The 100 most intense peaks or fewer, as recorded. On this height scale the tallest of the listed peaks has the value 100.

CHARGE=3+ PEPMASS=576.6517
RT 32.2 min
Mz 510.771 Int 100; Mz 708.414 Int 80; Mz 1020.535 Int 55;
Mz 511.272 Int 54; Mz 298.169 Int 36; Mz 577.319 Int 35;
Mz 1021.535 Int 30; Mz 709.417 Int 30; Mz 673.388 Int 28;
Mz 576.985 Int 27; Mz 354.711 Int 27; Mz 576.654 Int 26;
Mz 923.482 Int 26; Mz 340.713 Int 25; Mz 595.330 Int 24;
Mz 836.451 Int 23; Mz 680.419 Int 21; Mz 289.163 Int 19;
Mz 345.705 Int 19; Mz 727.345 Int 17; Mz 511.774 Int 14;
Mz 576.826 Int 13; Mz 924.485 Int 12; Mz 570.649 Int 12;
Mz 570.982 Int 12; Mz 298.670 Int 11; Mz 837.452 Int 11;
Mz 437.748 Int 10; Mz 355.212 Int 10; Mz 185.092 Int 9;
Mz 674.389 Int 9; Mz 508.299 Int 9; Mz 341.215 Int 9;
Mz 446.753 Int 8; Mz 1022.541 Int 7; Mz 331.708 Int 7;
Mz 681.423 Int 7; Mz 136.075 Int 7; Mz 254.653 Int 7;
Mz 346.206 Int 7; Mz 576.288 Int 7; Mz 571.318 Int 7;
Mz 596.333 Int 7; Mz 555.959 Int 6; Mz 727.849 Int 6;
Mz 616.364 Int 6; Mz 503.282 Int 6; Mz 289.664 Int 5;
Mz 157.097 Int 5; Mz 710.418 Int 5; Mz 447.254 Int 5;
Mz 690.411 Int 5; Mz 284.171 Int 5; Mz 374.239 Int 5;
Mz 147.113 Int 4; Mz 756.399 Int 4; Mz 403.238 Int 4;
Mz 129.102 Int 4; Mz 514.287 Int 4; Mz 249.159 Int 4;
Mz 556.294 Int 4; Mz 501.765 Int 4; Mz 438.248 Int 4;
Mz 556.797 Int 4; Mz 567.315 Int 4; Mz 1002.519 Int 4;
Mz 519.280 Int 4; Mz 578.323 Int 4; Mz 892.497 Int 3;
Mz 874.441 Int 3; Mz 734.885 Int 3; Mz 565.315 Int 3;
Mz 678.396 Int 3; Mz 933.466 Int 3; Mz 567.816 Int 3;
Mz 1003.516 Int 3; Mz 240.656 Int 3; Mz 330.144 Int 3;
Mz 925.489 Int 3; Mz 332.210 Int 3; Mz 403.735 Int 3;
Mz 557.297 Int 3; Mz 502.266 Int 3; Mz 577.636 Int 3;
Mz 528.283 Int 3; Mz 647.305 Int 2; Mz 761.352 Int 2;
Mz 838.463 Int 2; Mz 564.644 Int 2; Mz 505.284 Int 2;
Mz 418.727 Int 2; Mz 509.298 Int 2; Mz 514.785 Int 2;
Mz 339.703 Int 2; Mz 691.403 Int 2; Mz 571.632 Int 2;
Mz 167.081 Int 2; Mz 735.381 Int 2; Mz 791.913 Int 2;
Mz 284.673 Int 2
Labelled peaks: y9++ at 510.771, b6 at 708.414, y9 at 1020.535, y9++ isotope at 511.272, b5++ at 298.169, precursor+++ 2nd isotope at 577.319, y9 isotope at 1021.535, b6 isotope at 709.417, y6 at 673.388, precursor+++ isotope at 576.985, b6++ at 354.711, precursor+++ at 576.654, y8 at 923.482, b5 at 595.330, y7 at 836.451, a6 at 680.419, b5-H2O++ at 289.163, b6-H2O++ at 345.705, y9++ 2nd isotope at 511.774, y8 isotope at 924.485, precursor-H2O+++ at 570.649, precursor-H2O+++ isotope at 570.982, b5++ isotope at 298.670, y7 isotope at 837.452, b8-H2O++ at 437.748, b6++ isotope at 355.212, internal-PS at 185.092, y6 isotope at 674.389, b4 at 508.299, b8++ at 446.753, y9 2nd isotope at 1022.541, a6 isotope at 681.423, immonium Y at 136.075, b4++ at 254.653, b6-H2O++ isotope at 346.206, precursor-H2O+++ 2nd isotope at 571.318, b5 isotope at 596.333, y5 at 616.364, y4 at 503.282, b5-H2O++ isotope at 289.664, internal-PS-CO at 157.097, b6 2nd isotope at 710.418, b8++ isotope at 447.254, y3 at 374.239, y1 at 147.113, b7++ at 403.238, y1-H2O at 129.102, y9-H2O++ at 501.765, b8-H2O++ isotope at 438.248, y10++ at 567.315, y9-H2O at 1002.519, b9-H2O++ at 519.280, b8 at 892.497, b13++ at 734.885, y10++ isotope at 567.816, y9-H2O isotope at 1003.516, y8 2nd isotope at 925.489, y9-H2O++ isotope at 502.266, b9++ at 528.283, internal-PSYGLE at 647.305, y7++ at 418.727, b4 isotope at 509.298, internal-PS-H2O at 167.081, b13++ isotope at 735.381
Possible identities:
#1 TRIHSLPSYGLENLK: very high, 99%
PTMs: none; Formula: C77H126N22O23; Monoisotopic mass: 1726.9366 Da; Mass error: -1.9 ppm; Backbone bonds with an ion: 11 of 14; Precursor neutral mass: 1726.933 Da

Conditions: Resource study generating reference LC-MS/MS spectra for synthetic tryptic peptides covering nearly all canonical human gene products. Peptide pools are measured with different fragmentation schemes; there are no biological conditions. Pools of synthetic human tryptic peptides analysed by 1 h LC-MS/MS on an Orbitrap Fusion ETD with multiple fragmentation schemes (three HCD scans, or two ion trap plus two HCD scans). Experimental condition: run type: standard. Peptides were fragmented with HCD. The sample consists of synthetic peptides.